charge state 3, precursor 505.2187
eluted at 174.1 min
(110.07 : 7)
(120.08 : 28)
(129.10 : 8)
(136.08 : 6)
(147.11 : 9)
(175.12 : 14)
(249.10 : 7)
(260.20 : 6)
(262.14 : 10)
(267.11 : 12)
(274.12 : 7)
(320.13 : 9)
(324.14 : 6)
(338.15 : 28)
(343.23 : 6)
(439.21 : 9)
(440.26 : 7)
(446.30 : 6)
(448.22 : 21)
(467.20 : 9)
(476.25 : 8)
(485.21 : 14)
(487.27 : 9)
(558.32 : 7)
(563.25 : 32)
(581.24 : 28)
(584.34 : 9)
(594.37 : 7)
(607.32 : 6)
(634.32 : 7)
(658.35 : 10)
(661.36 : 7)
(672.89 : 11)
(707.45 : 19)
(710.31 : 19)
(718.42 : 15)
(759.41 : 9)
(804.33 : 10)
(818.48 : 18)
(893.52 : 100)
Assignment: EHAFFGDFDWDK
P(correct): 0.99
PTMs: none
Calculated mass: 1512.6310 Da
Share of listed intensity explained: 40%
Cleavages seen: 8 of 11
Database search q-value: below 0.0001
Stretches of unproven order: E1-H2, F5-D7
Peak labels: y1 (147.11), y2 (262.14), y3 (448.22), y4 (563.25), y5 (710.31), b2 (267.11), b3 (338.15), b4 (485.21), b7 (804.33), y1-H2O (129.10), b2-H2O (249.10), b3-H2O (320.13), b4-H2O (467.20), imm. H (110.07), imm. F (120.08)

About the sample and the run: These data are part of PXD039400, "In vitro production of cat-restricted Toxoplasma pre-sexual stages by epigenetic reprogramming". The study covers Homo sapiens and Toxoplasma gondii RH. Experimental condition: strain: RH AP2XII-1 mAID / AP2XI-2 mAID; material: infected human foreskin fibroblast cells; genotype: AP2XII-1 and AP2XI-2 conditional double knockdown (auxin-inducible degron); treatment: indole-3-acetic acid (AP2 depletion); time: 48 h; medium: DMEM with 10% fetal bovine serum. Proteolysis: trypsin. The instrument in this experiment was Q Exactive HF.